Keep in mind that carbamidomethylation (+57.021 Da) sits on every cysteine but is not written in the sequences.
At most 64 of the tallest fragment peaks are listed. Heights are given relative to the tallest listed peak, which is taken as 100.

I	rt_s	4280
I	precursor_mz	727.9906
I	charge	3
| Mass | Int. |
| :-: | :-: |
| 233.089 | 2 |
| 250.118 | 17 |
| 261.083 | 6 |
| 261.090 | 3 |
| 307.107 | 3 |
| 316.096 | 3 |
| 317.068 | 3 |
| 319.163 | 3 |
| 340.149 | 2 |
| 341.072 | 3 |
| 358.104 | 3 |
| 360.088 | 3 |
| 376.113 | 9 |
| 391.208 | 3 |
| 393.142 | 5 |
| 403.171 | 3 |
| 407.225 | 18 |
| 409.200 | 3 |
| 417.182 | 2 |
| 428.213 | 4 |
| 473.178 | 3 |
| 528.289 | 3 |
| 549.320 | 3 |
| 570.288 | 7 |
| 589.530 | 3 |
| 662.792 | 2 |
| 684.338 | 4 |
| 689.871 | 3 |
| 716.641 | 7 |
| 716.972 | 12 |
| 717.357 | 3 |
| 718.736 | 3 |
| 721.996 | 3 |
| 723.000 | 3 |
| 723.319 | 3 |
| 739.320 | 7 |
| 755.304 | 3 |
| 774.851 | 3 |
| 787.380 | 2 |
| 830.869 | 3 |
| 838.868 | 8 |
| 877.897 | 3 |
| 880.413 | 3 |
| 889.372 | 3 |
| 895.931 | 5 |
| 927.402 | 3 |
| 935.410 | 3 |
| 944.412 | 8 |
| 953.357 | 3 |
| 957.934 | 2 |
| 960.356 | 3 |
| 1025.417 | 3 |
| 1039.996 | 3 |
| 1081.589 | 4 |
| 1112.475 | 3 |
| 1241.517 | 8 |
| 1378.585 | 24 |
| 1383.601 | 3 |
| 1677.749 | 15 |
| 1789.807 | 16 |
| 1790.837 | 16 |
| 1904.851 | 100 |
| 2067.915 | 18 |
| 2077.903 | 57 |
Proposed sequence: NYDIQAVHMDDYFYPYK
Conf.: 99%
PTMs: none
Molecular formula: C102H136N22O30S
Explained intensity: 54%
Backbone bonds with an ion: 12 of 16
Taxon: Flavobacterium johnsoniae
Precursor neutral mass: 2180.950 Da
Stretches of unproven order: M9-D11, P15-K17
Ion assignments: a2 250.118, b2-NH3 261.090, b3-NH3 376.113, b3 393.142, y3 407.225, internal-DIQA 428.213, y4 570.288, y5 717.357, precursor-H2O^3+ 721.996, y11^2+ 739.320, y12^2+ 774.851, y13^2+ 838.868, y6 880.413, y15-NH3^2+ 944.412, y9 1241.517, y10 1378.585, y14 1789.807, y15 1904.851, y16 2067.915

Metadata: The analysed material came from Flavobacterium johnsoniae. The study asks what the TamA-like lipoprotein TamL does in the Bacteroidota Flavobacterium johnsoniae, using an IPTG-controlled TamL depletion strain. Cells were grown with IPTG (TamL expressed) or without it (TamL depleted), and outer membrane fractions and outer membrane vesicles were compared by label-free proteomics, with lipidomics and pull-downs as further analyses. Experimental condition: medium: CYE medium. The enzyme used for digestion was trypsin. Which instrument? timsTOF Pro.